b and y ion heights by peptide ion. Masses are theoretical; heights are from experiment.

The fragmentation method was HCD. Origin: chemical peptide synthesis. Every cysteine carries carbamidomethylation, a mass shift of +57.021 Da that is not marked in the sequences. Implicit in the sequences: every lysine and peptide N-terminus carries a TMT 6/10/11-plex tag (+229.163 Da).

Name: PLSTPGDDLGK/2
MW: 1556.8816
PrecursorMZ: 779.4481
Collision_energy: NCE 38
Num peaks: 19
327.223 110 b1+
376.276 480 y1+
433.297 699 y2+
440.307 889 b2+
465.758 30 y7++
527.339 999 b3+
546.381 979 y3+
628.387 579 b4+
661.408 539 y4+
782.461 20 b6+
833.457 100 y6+
897.488 190 b7+
930.509 929 y7+
1012.515 220 b8+
1031.557 110 y8+
1118.589 150 y9+
1125.599 40 b9+
1182.620 30 b10+
1231.673 50 y10+

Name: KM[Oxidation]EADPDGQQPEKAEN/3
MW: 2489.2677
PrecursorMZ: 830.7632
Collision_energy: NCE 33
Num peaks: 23
294.218 20 b1++
432.257 40 b3++
458.750 120 y6++
467.775 30 b4++
525.289 999 b5++
573.815 30 b6++
587.428 20 b1+
631.329 280 b7++
659.839 40 b8++
690.398 60 y4+
721.360 40 y11++
723.869 150 b9++
778.873 10 y12++
787.898 240 b10++
814.392 10 y13++
819.441 60 y5+
916.494 470 y6+
934.543 20 b4+
1044.552 40 y7+
1049.570 80 b5+
1229.632 100 y9+
1261.650 10 b7+
1441.712 140 y11+

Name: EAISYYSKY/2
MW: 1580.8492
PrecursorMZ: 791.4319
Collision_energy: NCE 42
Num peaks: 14
359.213 959 b1+
430.250 999 b2+
539.339 130 y2+
543.334 460 b3+
626.371 260 y3+
630.366 500 b4+
789.434 160 y4+
793.429 180 b5+
952.498 60 y5+
956.493 80 b6+
1039.530 90 y6+
1043.525 40 b7+
1152.614 30 y7+
1223.651 20 y8+

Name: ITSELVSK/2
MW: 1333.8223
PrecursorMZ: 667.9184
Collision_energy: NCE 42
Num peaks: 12
343.254 879 b1+
376.276 659 y1+
444.302 230 b2+
463.308 989 y2+
531.334 180 b3+
562.376 340 y3+
660.377 999 b4+
675.460 410 y4+
773.461 629 b5+
804.503 150 y5+
872.529 380 b6+
992.583 579 y7+

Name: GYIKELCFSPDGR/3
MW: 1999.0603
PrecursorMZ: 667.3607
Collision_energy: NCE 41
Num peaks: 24
175.119 120 y1+
232.140 999 y2+
287.192 80 b1+
347.167 20 y3+
444.220 60 y4+
450.255 160 b2+
460.802 70 b4++
525.323 230 b5++
531.252 60 y5+
563.339 90 b3+
581.865 120 b6++
661.881 190 b7++
678.321 50 y6+
719.372 20 y10++
735.415 50 b8++
775.914 10 y11++
778.931 50 b9++
838.351 70 y7+
884.971 50 b11++
913.482 30 b12++
920.597 10 b4+
951.435 80 y8+
1049.640 20 b5+
1080.478 50 y9+

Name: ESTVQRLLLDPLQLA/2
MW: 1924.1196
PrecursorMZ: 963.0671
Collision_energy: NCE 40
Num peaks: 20
203.139 20 y2+
359.213 100 b1+
446.245 30 b2+
522.306 40 b7++
541.334 10 y5+
547.292 90 b3+
578.848 100 b8++
635.390 80 b9++
646.361 130 b4+
692.904 999 b10++
741.430 80 b11++
774.419 60 b5+
783.964 60 y14++
797.972 80 b12++
862.001 50 b13++
930.521 20 b6+
1156.689 30 b8+
1269.773 20 b9+
1384.800 140 b10+
1566.921 20 y14+

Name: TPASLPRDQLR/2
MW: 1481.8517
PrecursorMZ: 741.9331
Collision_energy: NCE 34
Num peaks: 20
175.119 649 y1+
288.203 90 y2+
331.218 999 b1+
392.725 20 y6++
416.262 699 y3+
476.793 20 b7++
499.308 100 b3+
531.289 190 y4+
534.306 90 b8++
576.828 220 y10++
586.340 340 b4+
598.335 60 b9++
654.877 70 b10++
699.424 300 b5+
784.442 70 y6+
952.578 50 b7+
984.559 20 y8+
1067.605 200 b8+
1152.648 270 y10+
1195.663 30 b9+

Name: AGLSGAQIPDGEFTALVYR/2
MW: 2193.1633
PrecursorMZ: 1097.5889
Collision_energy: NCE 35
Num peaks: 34
175.119 200 y1+
301.207 180 b1+
338.182 70 y2+
358.229 220 b2+
437.251 50 y3+
471.313 280 b3+
550.335 40 y4+
558.345 190 b4+
615.366 180 b5+
621.372 70 y5+
686.403 290 b6+
722.420 50 y6+
814.462 909 b7+
869.488 180 y7+
927.546 749 b8+
998.531 20 y8+
1055.552 999 y9+
1139.626 260 b10+
1170.579 60 y10+
1196.647 20 b11+
1267.632 909 y11+
1325.690 70 b12+
1380.716 150 y12+
1472.758 20 b13+
1508.774 100 y13+
1573.806 20 b14+
1579.812 60 y14+
1636.833 110 y15+
1644.843 20 b15+
1723.865 140 y16+
1757.927 30 b16+
1836.949 30 y17+
1856.996 20 b17+
1893.970 80 y18+

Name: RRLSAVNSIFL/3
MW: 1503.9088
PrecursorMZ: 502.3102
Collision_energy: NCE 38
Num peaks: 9
132.102 200 y1+
279.170 350 y2+
386.271 10 b1+
407.266 30 b5++
456.801 100 b6++
513.822 490 b7++
557.338 999 b8++
613.880 290 b9++
687.414 70 b10++

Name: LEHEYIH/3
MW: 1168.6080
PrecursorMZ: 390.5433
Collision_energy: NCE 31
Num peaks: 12
156.077 969 y1+
269.161 140 y2+
305.182 270 b3++
343.254 260 b1+
349.666 70 y5++
369.703 490 b4++
432.224 100 y3+
451.234 110 b5++
472.297 999 b2+
561.267 90 y4+
609.356 220 b3+
738.398 160 b4+

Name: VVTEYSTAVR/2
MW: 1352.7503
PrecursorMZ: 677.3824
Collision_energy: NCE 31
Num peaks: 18
175.119 909 y1+
274.187 70 y2+
329.239 999 b1+
345.224 80 y3+
428.307 470 b2+
446.272 60 y4+
529.355 210 b3+
533.304 100 y5+
658.397 799 b4+
696.367 509 y6+
821.461 240 b5+
825.410 140 y7+
908.493 200 b6+
926.458 529 y8+
1009.540 180 b7+
1025.526 989 y9+
1080.578 320 b8+
1179.646 230 b9+

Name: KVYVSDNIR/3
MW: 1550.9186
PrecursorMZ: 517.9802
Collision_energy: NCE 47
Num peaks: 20
175.119 999 y1+
288.203 110 y2+
294.218 350 b1++
343.752 350 b2++
402.246 849 y3+
425.284 589 b3++
474.818 170 b4++
517.273 60 y4+
518.334 120 b5++
575.847 509 b6++
587.428 110 b1+
604.305 150 y5+
632.869 90 b7++
686.497 30 b2+
689.411 20 b8++
703.373 120 y6+
849.560 30 b3+
866.437 130 y7+
965.505 110 y8+
1150.687 20 b6+

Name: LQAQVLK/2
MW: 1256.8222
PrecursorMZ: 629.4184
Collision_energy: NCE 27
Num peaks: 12
343.254 999 b1+
376.276 829 y1+
471.313 629 b2+
489.360 579 y2+
542.350 320 b3+
588.428 390 y3+
670.409 390 b4+
716.487 340 y4+
769.477 400 b5+
787.524 539 y5+
882.561 290 b6+
915.582 649 y6+

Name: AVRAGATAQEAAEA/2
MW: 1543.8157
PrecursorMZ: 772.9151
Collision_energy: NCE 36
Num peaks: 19
219.098 70 y2+
290.135 40 y3+
301.207 90 b1+
361.172 10 y4+
428.764 40 b7++
464.282 60 b8++
528.312 240 b9++
592.833 999 b10++
627.414 20 b4+
628.351 849 b11++
663.870 519 b12++
728.391 350 b13++
856.520 10 b7+
927.557 20 b8+
1055.616 30 b9+
1184.658 60 b10+
1244.623 20 y13+
1255.696 30 b11+
1326.733 20 b12+